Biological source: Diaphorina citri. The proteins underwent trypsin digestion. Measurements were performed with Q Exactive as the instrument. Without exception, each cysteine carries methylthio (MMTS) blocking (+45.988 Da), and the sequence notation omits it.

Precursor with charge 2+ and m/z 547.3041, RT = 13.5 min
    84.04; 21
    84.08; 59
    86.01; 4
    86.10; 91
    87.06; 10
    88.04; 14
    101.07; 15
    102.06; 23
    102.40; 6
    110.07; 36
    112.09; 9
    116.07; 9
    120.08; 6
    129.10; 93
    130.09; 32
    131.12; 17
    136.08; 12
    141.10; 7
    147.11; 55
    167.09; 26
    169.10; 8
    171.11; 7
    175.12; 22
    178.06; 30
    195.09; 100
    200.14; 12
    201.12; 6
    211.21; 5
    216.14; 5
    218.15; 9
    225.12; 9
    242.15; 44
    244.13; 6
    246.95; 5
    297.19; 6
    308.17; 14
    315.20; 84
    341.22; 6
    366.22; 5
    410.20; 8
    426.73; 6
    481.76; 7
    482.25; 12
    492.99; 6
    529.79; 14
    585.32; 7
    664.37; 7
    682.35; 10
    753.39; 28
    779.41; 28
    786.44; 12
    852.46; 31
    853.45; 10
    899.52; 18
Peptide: GHLDKLDPAK
Assignment confidence: secure
Formula: C48H80N14O15
Theoretical neutral mass: 1092.5928 Da
Precursor error: +0.8 ppm
Matched intensity: 64%
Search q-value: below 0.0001
Source protein: ATP synthase subunit alpha, mitochondrial-like (LOC108253615, A0A3Q0JCM3)
Position in protein: 487-496
Taxon: Diaphorina citri
Residues whose order the peaks leave open: G1-H2, D4-L6
Annotated peaks: 84.08 immonium K-NH3; 86.10 immonium L/I; 88.04 immonium D; 110.07 immonium H; 129.10 y1-H2O; 130.09 y1-NH3; 141.10 internal PA-CO; 147.11 y1; 167.09 a2; 169.10 internal PA; 195.09 b2; 200.14 y2-H2O; 201.12 y2-NH3; 216.14 internal DK-CO; 218.15 y2; 244.13 internal DK; 297.19 y3-H2O; 308.17 b3; 315.20 y3; 664.37 b6; 779.41 b7; 786.44 y7; 899.52 y8